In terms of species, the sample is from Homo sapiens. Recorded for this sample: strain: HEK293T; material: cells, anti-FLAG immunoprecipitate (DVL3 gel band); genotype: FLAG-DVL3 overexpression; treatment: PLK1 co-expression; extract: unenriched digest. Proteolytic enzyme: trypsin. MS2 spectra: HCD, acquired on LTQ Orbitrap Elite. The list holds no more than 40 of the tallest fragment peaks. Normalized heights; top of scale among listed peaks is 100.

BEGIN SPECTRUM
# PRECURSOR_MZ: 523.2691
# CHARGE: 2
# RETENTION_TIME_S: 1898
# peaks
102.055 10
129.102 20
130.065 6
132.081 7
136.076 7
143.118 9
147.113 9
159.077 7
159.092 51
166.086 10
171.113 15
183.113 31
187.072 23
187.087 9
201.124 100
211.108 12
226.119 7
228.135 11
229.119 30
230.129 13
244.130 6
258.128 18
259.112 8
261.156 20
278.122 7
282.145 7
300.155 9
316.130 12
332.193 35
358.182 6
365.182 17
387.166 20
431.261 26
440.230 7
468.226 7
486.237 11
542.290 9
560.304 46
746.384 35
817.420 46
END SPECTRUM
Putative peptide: EVAWEVANK [99%]
PTMs: none
Elemental formula: C47H72N12O15
Precursor error: -0.3 ppm
Share of listed intensity explained: 76%
Bond coverage: 7 of 8
From protein: Glycogen [starch] synthase, muscle (GYS1, P13807)
Organism: Homo sapiens
Precursor neutral mass: 1044.524 Da
Peptide ends: one end was not made by the enzyme
Residues the ladder does not order: E1-V2
Fragment ions: y1 +K at 147.113; y2 +N at 261.156; y3 +A at 332.193; y4 +V at 431.261; y5 +E at 560.304; y6 +W at 746.384; y7 +A at 817.420; b2 +EV at 229.119; b3 +A at 300.155; b4 +W at 486.237; y1-H2O at 129.102; y2-NH3 at 244.130; y5-H2O at 542.290; y6-NH3 2+ at 365.182; b2-H2O at 211.108; b3-H2O at 282.145; b4-H2O at 468.226; a1 at 102.055; a2 at 201.124; internal-VA-CO at 143.118; internal-VA at 171.113; internal-WE at 316.130; internal-AWE at 387.166; immonium W at 159.092